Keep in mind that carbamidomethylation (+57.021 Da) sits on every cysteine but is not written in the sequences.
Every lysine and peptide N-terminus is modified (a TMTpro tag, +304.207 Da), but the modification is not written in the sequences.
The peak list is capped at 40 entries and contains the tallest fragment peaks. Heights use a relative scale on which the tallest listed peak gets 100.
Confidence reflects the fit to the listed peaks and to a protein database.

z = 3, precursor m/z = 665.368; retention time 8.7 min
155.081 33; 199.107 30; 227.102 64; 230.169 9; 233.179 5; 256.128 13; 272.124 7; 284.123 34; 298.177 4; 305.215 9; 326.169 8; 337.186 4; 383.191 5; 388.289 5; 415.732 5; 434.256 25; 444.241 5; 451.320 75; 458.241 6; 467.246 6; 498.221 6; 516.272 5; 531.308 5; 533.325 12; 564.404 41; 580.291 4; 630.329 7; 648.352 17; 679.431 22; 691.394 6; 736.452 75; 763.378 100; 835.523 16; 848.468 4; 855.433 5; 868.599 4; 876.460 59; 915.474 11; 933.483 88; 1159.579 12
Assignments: [(451.320, "y1 +K"), (564.404, "y2 +I"), (679.431, "y3 +D"), (736.452, "y4 +G"), (835.523, "y5 +V"), (531.308, "y7²⁺ +PE"), (434.256, "b1 +E"), (533.325, "b2 +V"), (648.352, "b3 +D"), (763.378, "b4 +D"), (876.460, "b5 +L"), (933.483, "b6 +G"), (1159.579, "b8 +PE"), (915.474, "b6-H2O"), (848.468, "a5"), (155.081, "internal GP"), (199.107, "internal PE-CO"), (227.102, "internal PE"), (272.124, "internal VGD"), (284.123, "internal GPE"), (326.169, "internal PEV"), (383.191, "internal DLGP"), (498.221, "internal PEVGD"), (305.215, "cleaved tag")]
Possible identities:
1. EVDDLGPEVGDIK - 99%
Elemental formula: C75[13C]14H146N16[15N]4O30 | Calculated monoisotopic mass: 1993.0865 Da | Matched intensity: 89% | Protein match: ATP-dependent RNA helicase DHX15 (DHX15, O43143) | Protein positions: 372-384 | Organism: Homo sapiens | Order not shown by the fragments: P7-E8

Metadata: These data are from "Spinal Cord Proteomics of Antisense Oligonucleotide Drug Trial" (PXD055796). Sample source (organism): Homo sapiens. The sample: run type: fraction series; material: spinal cord tissue; extract: high-pH reversed-phase peptide fraction; fraction: 43. The protein sample was treated with trypsin for digestion. Run on Orbitrap Astral, fragmented with HCD.